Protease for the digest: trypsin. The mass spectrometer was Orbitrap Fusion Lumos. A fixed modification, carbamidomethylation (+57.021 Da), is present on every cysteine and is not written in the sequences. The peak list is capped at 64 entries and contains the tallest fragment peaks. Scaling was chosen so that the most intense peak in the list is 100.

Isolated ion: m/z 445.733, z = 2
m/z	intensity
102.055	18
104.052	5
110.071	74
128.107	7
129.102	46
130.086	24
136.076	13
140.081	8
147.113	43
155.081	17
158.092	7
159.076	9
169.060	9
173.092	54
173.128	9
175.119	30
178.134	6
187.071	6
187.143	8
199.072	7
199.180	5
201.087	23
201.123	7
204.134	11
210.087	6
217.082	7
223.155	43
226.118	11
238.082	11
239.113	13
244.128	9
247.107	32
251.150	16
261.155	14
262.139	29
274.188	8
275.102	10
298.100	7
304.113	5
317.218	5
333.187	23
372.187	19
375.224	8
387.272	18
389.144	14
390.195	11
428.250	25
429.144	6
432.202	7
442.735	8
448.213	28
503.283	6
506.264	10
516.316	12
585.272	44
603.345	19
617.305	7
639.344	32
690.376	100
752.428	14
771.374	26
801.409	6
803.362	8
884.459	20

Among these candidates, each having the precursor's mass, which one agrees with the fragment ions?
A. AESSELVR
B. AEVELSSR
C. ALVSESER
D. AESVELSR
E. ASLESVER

AESSELVR, choice A. Tally of matched b and y ions: 7 for A, 3 for B, 1 for C, 4 for D and 2 for E.

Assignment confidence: 99%
Interpreted peaks:
imm. E 102.055
y1-NH3 158.092
a2 173.092
y1 175.119
b2 201.087
y2 274.188
ESS internal 304.113
y3 387.272
y4 516.316
y5 603.345
y6 690.376
y7-H2O 801.409